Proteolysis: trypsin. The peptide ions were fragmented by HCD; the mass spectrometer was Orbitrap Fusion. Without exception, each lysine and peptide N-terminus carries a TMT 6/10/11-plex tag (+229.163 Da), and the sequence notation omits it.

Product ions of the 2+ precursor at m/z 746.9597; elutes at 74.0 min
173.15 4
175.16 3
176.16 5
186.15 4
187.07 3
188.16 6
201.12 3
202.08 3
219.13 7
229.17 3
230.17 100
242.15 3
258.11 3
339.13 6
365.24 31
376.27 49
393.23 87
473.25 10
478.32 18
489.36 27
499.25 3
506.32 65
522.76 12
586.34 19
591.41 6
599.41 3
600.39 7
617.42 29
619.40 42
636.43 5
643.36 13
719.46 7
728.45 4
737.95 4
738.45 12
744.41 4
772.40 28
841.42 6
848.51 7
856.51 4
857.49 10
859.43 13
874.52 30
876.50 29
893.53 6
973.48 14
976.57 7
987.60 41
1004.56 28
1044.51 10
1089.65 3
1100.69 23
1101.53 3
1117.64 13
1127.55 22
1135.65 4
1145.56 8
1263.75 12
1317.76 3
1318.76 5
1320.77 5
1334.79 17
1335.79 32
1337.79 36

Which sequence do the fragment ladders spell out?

The precursor has m/z 746.9597 and charge 2+, which gives a neutral mass of 1491.905 Da.

y ladder, starting at 19.018 for water plus a proton, read from the C-terminus:
y1 376.27: +357.25 = K(+229.16)
y2 489.36: +113.09 = L/I
y3 617.42: +128.06 = Q
y5 874.52: +257.10 = a gap that fits A + W, or E + Q (order open)
y6 987.60: +113.08 = L/I
y7 1100.69: +113.09 = L/I
Going from the last y ion to the whole peptide (MH+): 392.22 = Y with the terminal +229.16

The b ladder begins at 1.007 (a proton) and is read from the N-terminus:
b1 393.23: +392.22 = Y with the terminal +229.16
b2 506.32: +113.09 = L/I
b3 619.40: +113.08 = L/I
b5 876.50: +257.10 = a gap that fits A + W, or E + Q (order open)
b6 1004.56: +128.06 = Q
b7 1117.64: +113.08 = L/I
Remainder from the last b ion to MH+ minus water: 357.26 = K(+229.16)

The steps fix YLL[257.10 Da]QLK, where a mass stands for residues that they leave open. Mass does not tell L from I, so L stands for either.

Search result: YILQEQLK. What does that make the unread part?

257.10 = QE (calculated 257.101)
Total: 1491.907 Da calculated, 1491.905 Da from the precursor.

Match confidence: 99%
Annotated peaks: 376.27 y1 +K, 489.36 y2 +L, 617.42 y3 +Q, 874.52 y5 +QE, 987.60 y6 +L, 1100.69 y7 +I, 393.23 b1 +Y, 506.32 b2 +I, 619.40 b3 +L, 876.50 b5 +QE, 1004.56 b6 +Q, 1117.64 b7 +L, 599.41 y3-H2O, 600.39 y3-NH3, 728.45 y4-H2O, 856.51 y5-H2O, 857.49 y5-NH3, 365.24 a1, 478.32 a2, 591.41 a3, 848.51 a5, 976.57 a6, 1089.65 a7, 737.95 precursor-H2O²⁺, 738.45 precursor-NH3²⁺, 242.15 internal-LQ, 258.11 internal-QE, 499.25 internal-LQEQ, 230.17 cleaved tag